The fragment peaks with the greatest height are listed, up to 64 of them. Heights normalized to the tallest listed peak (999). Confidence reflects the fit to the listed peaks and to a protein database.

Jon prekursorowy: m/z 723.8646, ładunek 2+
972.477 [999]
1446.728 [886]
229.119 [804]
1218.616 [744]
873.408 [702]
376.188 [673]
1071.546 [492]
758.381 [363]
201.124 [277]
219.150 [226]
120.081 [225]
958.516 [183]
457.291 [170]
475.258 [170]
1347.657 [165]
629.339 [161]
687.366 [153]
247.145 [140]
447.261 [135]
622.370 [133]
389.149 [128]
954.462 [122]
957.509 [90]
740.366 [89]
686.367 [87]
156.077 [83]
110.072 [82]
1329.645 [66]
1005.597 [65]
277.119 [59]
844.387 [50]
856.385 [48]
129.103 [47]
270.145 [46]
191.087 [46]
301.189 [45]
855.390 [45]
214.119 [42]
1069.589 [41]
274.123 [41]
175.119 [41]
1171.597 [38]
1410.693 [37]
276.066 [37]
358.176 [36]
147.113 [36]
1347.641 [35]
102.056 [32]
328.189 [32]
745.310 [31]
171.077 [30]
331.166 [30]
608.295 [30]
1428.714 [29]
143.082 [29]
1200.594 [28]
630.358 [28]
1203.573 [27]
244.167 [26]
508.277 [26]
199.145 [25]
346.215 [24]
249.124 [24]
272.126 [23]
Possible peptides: {"VEFVVDEGDRGPK": "99%"}
Theoretical neutral mass: 1445.7151 Da
Precursor mass error: -0.3 ppm
Backbone bonds with an ion: 11 of 12
Taxon: Streptomyces rimosus
Residues the ladder does not order: G8-D9
Annotated peaks:
102.056 immonium E
120.081 immonium F
129.103 y1-H2O
147.113 y1
199.145 internal VV
201.124 a2
219.150 internal FV-CO
229.119 b2
244.167 y2
247.145 internal FV
249.124 internal EF-CO
277.119 internal EF
301.189 y3
346.215 internal FVV
358.176 b3-H2O
376.188 b3
447.261 a4
457.291 y4
475.258 b4
629.339 y6
740.366 y7-H2O
758.381 y7
856.385 y8-NH3
873.408 y8
954.462 y9-H2O
972.477 y9
1071.546 y10
1203.573 b11
1218.616 y11
1329.645 y12-H2O
1347.657 y12
1446.728 prec

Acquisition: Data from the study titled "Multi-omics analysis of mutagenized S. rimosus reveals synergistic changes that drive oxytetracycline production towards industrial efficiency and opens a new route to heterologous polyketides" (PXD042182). Sample source (organism): Streptomyces rimosus subsp. rimosus. Sample details: material: cells. Digestion enzyme: trypsin. Recorded on Q Exactive HF. Fragment peaks have been charge-reduced to 1+ wherever their charge could be determined.